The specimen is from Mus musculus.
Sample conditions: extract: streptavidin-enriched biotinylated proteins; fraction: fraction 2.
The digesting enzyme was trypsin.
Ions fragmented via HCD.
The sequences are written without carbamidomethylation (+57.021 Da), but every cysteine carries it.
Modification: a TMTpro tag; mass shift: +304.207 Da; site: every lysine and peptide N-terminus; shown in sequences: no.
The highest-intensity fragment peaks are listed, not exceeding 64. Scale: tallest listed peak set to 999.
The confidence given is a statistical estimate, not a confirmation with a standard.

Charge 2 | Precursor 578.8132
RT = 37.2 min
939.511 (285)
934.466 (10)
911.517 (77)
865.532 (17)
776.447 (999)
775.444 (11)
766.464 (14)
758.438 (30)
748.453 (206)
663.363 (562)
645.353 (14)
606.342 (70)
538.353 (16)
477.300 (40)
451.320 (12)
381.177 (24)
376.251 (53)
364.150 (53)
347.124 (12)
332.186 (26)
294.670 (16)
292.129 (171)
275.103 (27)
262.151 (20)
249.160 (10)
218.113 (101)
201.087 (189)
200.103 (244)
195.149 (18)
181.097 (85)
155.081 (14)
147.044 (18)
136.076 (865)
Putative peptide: ATEGLYQA (prob. 0.99)
Modified residues: only the fixed ones
Monoisotopic mass: 1155.6096 Da
Error: +1.9 ppm
Cleavages seen: 6 of 7
Species: Mus musculus
Order not shown by the fragments: Q7-A8
Annotated peaks:
776.447 → b5
136.076 → immonium Y
663.363 → b4
939.511 → b6
200.103 → y2-H2O
748.453 → a5
201.087 → y2-NH3
292.129 → int. YQ
218.113 → y2
911.517 → a6
606.342 → b3
376.251 → b1
364.150 → y3-NH3
477.300 → b2
758.438 → b5-H2O
381.177 → y3
645.353 → b4-H2O